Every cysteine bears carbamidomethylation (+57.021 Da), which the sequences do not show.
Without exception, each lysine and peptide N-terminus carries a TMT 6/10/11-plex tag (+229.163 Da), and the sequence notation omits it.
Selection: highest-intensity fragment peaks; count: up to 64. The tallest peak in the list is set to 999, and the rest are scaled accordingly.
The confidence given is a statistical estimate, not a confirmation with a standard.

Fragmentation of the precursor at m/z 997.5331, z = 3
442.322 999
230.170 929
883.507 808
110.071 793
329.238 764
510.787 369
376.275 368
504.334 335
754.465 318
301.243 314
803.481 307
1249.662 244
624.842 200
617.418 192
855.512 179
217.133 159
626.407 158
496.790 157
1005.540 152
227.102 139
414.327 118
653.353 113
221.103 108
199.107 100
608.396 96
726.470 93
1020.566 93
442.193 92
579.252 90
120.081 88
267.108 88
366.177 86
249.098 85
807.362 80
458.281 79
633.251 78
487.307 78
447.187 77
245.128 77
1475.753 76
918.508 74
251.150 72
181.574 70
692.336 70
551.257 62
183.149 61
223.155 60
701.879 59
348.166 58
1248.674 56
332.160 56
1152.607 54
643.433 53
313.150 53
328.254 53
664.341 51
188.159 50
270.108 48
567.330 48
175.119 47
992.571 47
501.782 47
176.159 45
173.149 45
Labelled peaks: 376.28 -> y1, 504.33 -> y2, 617.42 -> y3, 803.48 -> y5, 918.51 -> y6, 1005.54 -> y7, 1152.61 -> y8, 1249.66 -> y9, 1475.75 -> y11, 329.24 -> b1, 442.32 -> b2, 626.41 -> b4, 754.47 -> b5, 883.51 -> b6, 1020.57 -> b7, 510.79 -> b7^2+, 567.33 -> b8^2+, 1248.67 -> b9, 624.84 -> b9^2+, 653.35 -> b10^2+, 701.88 -> b11^2+, 487.31 -> y2-NH3, 608.40 -> b4-H2O, 501.78 -> b7-H2O^2+, 301.24 -> a1, 414.33 -> a2, 726.47 -> a5, 855.51 -> a6, 992.57 -> a7, 199.11 -> internal PE-CO, 217.13 -> internal PF-CO, 223.16 -> internal HL-CO, 227.10 -> internal PE, 245.13 -> internal PF, 249.10 -> internal EH-H2O, 251.15 -> internal HL, 267.11 -> internal EH, 270.11 -> internal DGP, 313.15 -> internal PSQ, 332.16 -> internal PFS, 366.18 -> internal HLD, 442.19 -> internal PSQE, 447.19 -> internal PFSN(+0.98), 579.25 -> internal PSQEH, 633.25 -> internal PFSN(+0.98)GE, 692.34 -> internal PSQEHL, 110.07 -> Imm-H, 120.08 -> Imm-F, 230.17 -> intact tag
Top hit: VIPSQEHLDGPLPEPFSN(+0.98)GEIQK
Estimated confidence: 0.99
Alternatives: none
Calculated monoisotopic mass: 2989.5802 Da
Precursor error: -0.9 ppm
Intensity explained: 91%
Backbone bonds with an ion: 19 of 22
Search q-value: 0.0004
Protein match: Na(+)/H(+) exchange regulatory cofactor NHE-RF1 (Nherf1, P70441)
Protein positions: 239-261
Order not shown by the fragments: P3-S4, P13-E14, G19-E20

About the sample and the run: The sample under study is from Mus musculus. Sample conditions: strain: C57BL/6J background; material: hippocampus; time: postnatal day 20; extract: total proteome (phospho-enrichment flow-through), high-pH reversed-phase fraction; tmt mix: 5 control and 5 Ndr1/2 double knockout hippocampi; fraction: high-pH fraction 4. The proteins were cleaved with trypsin. Fragment spectra were generated by HCD and measured on Orbitrap Eclipse.